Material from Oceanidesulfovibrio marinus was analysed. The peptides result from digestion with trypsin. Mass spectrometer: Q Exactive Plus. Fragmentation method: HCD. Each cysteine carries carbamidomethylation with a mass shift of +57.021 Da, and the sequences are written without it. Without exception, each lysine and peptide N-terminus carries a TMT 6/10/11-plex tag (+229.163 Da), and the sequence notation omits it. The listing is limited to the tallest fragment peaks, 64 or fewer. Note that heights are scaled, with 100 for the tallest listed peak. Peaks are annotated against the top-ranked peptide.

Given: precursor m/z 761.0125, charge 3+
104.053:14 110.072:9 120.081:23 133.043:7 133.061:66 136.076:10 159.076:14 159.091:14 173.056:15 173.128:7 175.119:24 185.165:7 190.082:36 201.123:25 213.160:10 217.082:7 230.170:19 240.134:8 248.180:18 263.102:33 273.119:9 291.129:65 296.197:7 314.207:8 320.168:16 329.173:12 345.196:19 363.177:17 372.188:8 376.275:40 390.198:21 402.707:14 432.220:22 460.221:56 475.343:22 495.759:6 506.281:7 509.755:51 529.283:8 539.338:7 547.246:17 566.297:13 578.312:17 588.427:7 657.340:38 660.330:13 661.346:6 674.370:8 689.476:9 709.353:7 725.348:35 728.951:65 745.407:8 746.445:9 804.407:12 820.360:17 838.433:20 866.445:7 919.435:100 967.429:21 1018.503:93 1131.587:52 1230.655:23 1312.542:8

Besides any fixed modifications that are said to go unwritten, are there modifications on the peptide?
Yes: oxidation on M5.

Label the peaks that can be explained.
Imm-M 104.05; Imm-F 120.08; Imm-C(cam) 133.04; Imm-Y 136.08; y1 175.12; tag ion 230.17; y2-17 273.12; y4 432.22; y5 547.25; b4 578.31; y6 660.33; b5-64 661.35; b5 725.35; y7 820.36; b6 838.43; y8 967.43; y11 1312.54

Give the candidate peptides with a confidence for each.
AYGGM[Oxidation]IMDTEFCIDAADR - secure, 99%

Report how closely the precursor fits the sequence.
Using the theoretical m/z of 761.0094, one obtains an error of +4.1 ppm.

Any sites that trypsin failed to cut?
No site was missed.